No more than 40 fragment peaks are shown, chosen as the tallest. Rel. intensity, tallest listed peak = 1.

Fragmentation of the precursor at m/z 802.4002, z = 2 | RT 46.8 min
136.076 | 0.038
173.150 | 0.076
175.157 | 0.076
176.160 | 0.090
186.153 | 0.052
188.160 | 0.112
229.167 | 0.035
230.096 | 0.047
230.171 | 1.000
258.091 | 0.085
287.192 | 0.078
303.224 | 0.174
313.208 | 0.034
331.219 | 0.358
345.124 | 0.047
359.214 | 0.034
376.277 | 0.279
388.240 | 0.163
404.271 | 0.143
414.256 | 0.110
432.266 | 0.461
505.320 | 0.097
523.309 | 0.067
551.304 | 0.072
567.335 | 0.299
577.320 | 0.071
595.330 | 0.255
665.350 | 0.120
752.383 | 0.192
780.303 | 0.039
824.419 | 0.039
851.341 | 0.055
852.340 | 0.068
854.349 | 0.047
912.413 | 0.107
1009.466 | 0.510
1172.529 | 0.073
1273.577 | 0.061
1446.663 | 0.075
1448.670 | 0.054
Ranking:
* [TMT6plex]-TTYPC[Carbamidomethyl]SC[Carbamidomethyl]EK[TMT6plex]: near certain
Modified residues: a TMT 6/10/11-plex tag on the N-terminus, carbamidomethylation on C5, carbamidomethylation on C7 and a TMT 6/10/11-plex tag on K9
Molecular formula: C62[13C]8H112N14[15N]2O22S2
Monoisotopic mass: 1602.7788 Da
Explained intensity: 78%
Backbone bonds with an ion: 8 of 8
Protein match: CD82 antigen (Cd82, P40237)
Protein's organism: Mus musculus
Neutral mass: 1602.786 Da
Fragment annotation:
136.076,imm. Y
230.096,internal PC[Carbamidomethyl]-CO
230.171,cleaved tag
258.091,internal PC[Carbamidomethyl]
303.224,a1
331.219,b1
345.124,internal PC[Carbamidomethyl]S
376.277,y1
404.271,a2
414.256,b2-H2O
432.266,b2
505.320,y2
567.335,a3
577.320,b3-H2O
595.330,b3
665.350,y3
752.383,y4
912.413,y5
1009.466,y6
1172.529,y7
1273.577,y8

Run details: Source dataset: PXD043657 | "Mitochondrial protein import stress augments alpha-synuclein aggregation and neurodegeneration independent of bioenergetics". Taxon: Mus musculus. Conditions of this sample: material: spinal cord, Triton X-100 insoluble fraction; extract: 0.5% Triton X-100 insoluble fraction. The proteins underwent trypsin digestion. MS instrument: Orbitrap Fusion Lumos.